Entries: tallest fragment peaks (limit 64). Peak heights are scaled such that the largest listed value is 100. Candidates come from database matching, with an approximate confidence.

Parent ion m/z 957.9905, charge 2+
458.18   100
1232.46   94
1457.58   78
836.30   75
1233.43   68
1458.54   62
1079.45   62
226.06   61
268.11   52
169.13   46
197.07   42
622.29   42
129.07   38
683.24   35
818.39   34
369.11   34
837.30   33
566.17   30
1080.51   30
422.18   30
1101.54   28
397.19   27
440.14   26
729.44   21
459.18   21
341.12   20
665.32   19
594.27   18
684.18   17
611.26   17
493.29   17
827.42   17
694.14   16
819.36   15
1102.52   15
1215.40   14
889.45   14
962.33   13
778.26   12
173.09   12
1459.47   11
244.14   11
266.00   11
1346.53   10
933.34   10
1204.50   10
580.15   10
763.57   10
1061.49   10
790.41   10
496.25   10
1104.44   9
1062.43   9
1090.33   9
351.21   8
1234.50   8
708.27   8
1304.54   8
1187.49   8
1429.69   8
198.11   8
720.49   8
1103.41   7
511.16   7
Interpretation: AAKPDQPQPPAMPQPVATA
Certainty: secure
Also possible: none close
PTMs: none | Formula: C84H135N23O26S | Precursor error: -0.3 ppm | Matched intensity: 57% | Backbone bonds with an ion: 8 of 18 | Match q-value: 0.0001 | Source protein: Small ribosomal subunit protein uS3A (rps3-a, P02350) | Location: 228-246 | Measured neutral mass: 1913.966 Da
Interpreted peaks:
- 458.18: y5
- 683.24: y7
- 1079.45: y11
- 1304.54: y13
- 611.26: b6
- 708.27: b7
- 836.30: b8
- 933.34: b9
- 1101.54: b11
- 1232.46: b12
- 1457.58: b14
- 729.44: b14^2
- 827.42: b16^2
- 440.14: y5-H2O
- 1061.49: y11-H2O
- 351.21: b4-NH3
- 594.27: b6-NH3
- 1215.40: b12-NH3
- 720.49: b14-H2O^2
- 1204.50: a12
- 1429.69: a14
- 665.32: b13^2 or y7-H2O
- 459.18: y5 isotope
- 684.18: y7 isotope
- 837.30: b8 isotope
- 1080.51: y11 isotope
- 1102.52: b11 isotope
- 1233.43: b12 isotope
- 1458.54: b14 isotope

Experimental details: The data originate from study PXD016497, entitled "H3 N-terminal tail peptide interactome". The sample was sourced from Xenopus laevis. Sample details: material: egg extract; extract: biotinylated H3.3 N-terminal tail peptide pull-down, streptavidin beads. Enzymatic digestion was performed using trypsin. Measured on Orbitrap Fusion (HCD). Low-resolution MS/MS; allow 0.5 m/z on fragment masses.